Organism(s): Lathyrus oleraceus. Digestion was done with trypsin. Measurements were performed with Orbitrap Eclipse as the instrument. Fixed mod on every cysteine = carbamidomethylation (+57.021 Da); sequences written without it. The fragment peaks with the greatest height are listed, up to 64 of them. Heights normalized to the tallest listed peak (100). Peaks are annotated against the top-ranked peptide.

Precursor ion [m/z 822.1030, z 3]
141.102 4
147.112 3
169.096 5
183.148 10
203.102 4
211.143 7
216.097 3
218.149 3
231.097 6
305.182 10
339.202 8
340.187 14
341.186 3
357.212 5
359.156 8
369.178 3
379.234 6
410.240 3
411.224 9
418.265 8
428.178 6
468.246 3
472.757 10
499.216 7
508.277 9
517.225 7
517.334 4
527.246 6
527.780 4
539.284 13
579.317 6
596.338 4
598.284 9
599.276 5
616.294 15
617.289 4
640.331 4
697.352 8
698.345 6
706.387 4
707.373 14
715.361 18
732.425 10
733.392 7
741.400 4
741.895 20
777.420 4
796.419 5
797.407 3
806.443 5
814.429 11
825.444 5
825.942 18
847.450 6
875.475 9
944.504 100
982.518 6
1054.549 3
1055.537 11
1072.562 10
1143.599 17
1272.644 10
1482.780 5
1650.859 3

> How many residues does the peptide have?
It has 24 residues.

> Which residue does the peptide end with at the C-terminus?
K, that is, lysine.

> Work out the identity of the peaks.
| m/z | ion |
|---|---|
| 147.112 | y(1)+ +K |
| 218.149 | y(2)+ +A |
| 305.182 | y(3)+ +S |
| 418.265 | y(4)+ +L |
| 517.334 | y(5)+ +V |
| 732.425 | y(7)+ +SQ |
| 847.450 | y(8)+ +D |
| 944.504 | y(9)+ +P |
| 472.757 | y(9)++ |
| 1072.562 | y(10)+ +Q |
| 1143.599 | y(11)+ +A |
| 1272.644 | y(12)+ +Q(deam) |
| 1482.780 | y(14)+ +PL |
| 741.895 | y(14)++ |
| 1650.859 | y(16)+ +PA |
| 825.942 | y(16)++ |
| 875.475 | y(17)++ +V |
| 231.097 | b(2)+ +TE |
| 359.156 | b(3)+ +Q |
| 517.225 | b(5)+ +SA |
| 616.294 | b(6)+ +V |
| 715.361 | b(7)+ +V |
| 814.429 | b(8)+ +V |
| 982.518 | b(10)+ +PA |
| 1054.549 | y(10)-H2O+ |
| 1055.537 | y(10)-NH3+ |
| 527.780 | y(10)-H2O++ |
| 428.178 | b(4)-H2O+ |
| 499.216 | b(5)-H2O+ |
| 598.284 | b(6)-H2O+ |
| 697.352 | b(7)-H2O+ |
| 796.419 | b(8)-H2O+ |
| 797.407 | b(8)-NH3+ |
| 203.102 | a(2)+ |
| 141.102 | internal PA-CO |
| 169.096 | internal PA |
| 183.148 | internal PL-CO |
| 211.143 | internal PL |
| 216.097 | internal QS |
| 340.187 | internal PLQ(deam) |
| 357.212 | internal SAVV |
| 379.234 | internal PAPL |
| 411.224 | internal APLQ(deam) |
| 508.277 | internal PAPLQ(deam) |
| 527.246 | internal PDSQV |
| 539.284 | internal PLQ(deam)AQ |
| 579.317 | internal PAPLQ(deam)A |
| 640.331 | internal PDSQVL |

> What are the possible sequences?
TEQSAVVVPAPLQ(deam)AQPDSQVLSAK
Probability correct: 99%
Competing matches: none in contention

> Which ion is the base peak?
The identity of the m/z 944.504 peak is y(9)+: the last 9 residues (PDSQVLSAK), charge 1+.